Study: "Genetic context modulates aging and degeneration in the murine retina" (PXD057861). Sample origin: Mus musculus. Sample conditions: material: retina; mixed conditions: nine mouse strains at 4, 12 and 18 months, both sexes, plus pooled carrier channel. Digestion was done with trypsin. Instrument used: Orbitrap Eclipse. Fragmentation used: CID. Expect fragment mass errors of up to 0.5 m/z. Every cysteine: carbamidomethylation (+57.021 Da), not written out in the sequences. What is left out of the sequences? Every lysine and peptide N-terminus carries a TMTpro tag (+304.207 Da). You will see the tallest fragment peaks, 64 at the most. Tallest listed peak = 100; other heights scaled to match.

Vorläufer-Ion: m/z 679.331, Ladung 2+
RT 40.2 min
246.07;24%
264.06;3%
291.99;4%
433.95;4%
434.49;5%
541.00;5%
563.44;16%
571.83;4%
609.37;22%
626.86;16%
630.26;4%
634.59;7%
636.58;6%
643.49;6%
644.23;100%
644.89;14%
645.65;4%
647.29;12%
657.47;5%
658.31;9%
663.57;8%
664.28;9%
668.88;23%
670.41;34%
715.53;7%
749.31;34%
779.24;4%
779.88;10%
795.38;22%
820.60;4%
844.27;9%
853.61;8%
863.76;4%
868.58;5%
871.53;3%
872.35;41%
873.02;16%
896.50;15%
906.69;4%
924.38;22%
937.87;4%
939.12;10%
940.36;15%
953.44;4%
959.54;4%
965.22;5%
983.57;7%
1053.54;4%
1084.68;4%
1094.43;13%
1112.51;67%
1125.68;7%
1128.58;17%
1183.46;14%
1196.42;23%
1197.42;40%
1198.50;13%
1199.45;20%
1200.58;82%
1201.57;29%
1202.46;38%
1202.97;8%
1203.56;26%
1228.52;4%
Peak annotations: 246.07: y(2), 609.37: y(5), 795.38: y(7), 924.38: y(8), 563.44: b(2), 749.31: b(4), 896.50: b(5), 983.57: b(6), 1112.51: b(7), 1183.46: b(8), 1094.43: b(7)-18, 670.41: parent-18(2+)
Top hit: EEGEFSEAR (prob. 99%)
Modifications: only the fixed ones
Chemical formula: C51[13C]7H89N13[15N]2O22
Matched intensity: 29%
Bond coverage: 7 of 8
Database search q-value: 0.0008
Observed mass: 1356.647 Da
Order taken from the database: G3-E4